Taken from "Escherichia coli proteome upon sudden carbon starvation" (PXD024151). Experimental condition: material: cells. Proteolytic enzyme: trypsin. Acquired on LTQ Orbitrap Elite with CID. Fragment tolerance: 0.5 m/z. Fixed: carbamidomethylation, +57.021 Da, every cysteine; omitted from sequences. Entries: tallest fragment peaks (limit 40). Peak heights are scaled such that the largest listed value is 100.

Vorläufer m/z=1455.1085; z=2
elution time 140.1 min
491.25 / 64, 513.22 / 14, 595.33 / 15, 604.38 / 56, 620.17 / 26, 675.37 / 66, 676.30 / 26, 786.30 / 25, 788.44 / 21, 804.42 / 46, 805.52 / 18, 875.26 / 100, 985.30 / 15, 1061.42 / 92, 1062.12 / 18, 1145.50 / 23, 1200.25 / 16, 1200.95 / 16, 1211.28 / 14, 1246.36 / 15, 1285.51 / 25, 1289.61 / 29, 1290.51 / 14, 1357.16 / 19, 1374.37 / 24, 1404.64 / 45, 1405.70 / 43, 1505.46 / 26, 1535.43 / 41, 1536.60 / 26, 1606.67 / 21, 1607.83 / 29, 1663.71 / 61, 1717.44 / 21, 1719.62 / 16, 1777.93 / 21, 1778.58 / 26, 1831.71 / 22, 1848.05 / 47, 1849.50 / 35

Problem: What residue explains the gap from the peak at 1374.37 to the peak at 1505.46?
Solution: The observed gap, 131.09, agrees with the residue mass of methionine (M), 131.04.

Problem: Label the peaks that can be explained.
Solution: 491.25 -> y4; 604.38 -> y5 +L; 675.37 -> y6 +A; 804.42 -> y7 +E; 1061.42 -> y9 +WA; 1289.61 -> y11 +DL; 1404.64 -> y12 +D; 1606.67 -> y14 +AM; 1663.71 -> y15 +G; 1777.93 -> y16 +N; 1145.50 -> y21++; 620.17 -> b5; 788.44 -> b7 +PA; 1246.36 -> b11; 1374.37 -> b13 +GA; 1505.46 -> b14 +M; 786.30 -> y7-H2O; 1285.51 -> b12-H2O; 1717.44 -> b16-H2O; 875.26 -> y8 or a8; 676.30 -> y6 13C; 805.52 -> y7 13C; 1290.51 -> y11 13C; 1405.70 -> y12 13C

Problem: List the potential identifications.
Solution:
#1 (ac)-SDM(ox)NNPADDNNGAMDDLWAEALSEQK (confident, 99%)

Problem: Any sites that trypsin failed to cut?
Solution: It has none.